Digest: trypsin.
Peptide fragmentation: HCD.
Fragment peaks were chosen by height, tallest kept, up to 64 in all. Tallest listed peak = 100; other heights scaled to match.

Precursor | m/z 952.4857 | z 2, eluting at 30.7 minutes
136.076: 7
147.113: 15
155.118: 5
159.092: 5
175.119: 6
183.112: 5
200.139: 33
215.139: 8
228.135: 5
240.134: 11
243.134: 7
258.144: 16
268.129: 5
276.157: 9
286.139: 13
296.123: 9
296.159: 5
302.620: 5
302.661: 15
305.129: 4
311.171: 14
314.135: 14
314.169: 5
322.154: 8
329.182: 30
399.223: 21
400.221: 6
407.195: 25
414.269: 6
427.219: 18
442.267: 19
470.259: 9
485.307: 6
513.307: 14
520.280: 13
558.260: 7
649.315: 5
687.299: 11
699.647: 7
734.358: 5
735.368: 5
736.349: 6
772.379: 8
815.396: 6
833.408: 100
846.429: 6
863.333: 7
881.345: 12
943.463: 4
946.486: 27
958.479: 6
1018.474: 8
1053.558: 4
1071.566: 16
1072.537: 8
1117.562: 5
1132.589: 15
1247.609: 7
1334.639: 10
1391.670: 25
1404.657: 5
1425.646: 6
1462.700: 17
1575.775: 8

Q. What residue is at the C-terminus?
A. Lysine [K].

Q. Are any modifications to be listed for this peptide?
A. No, there is none to report.

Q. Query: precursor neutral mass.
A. Neutral mass = 2 × (m/z − 1.00728) = 1902.957 Da.

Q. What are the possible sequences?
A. AKELAGSDSVLPSEIMEK - firm, 99%

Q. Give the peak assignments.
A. 147.113 y1, 183.112 b2-17, 200.139 b2, 215.139 int. EL-28, 243.134 int. EL, 258.144 y2-18, 276.157 y2, 296.123 int. PSE-18, 296.159 int. ELA-18, 311.171 b3-18, 314.135 int. PSE, 314.169 int. ELA, 329.182 b3, 407.195 y3, 414.269 a4, 427.219 int. LPSE, 442.267 b4, 485.307 a5, 513.307 b5, 520.280 y4, 558.260 int. PSEIM, 649.315 y5, 687.299 int. PSEIME, 736.349 y6, 772.379 b8, 815.396 y7-18, 833.408 y7, 946.486 y8, 958.479 b10, 1053.558 b11-18, 1071.566 b11, 1132.589 y10, 1247.609 y11, 1334.639 y12, 1391.670 y13, 1462.700 y14, 1575.775 y15

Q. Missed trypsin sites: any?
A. The count is 1, after K2.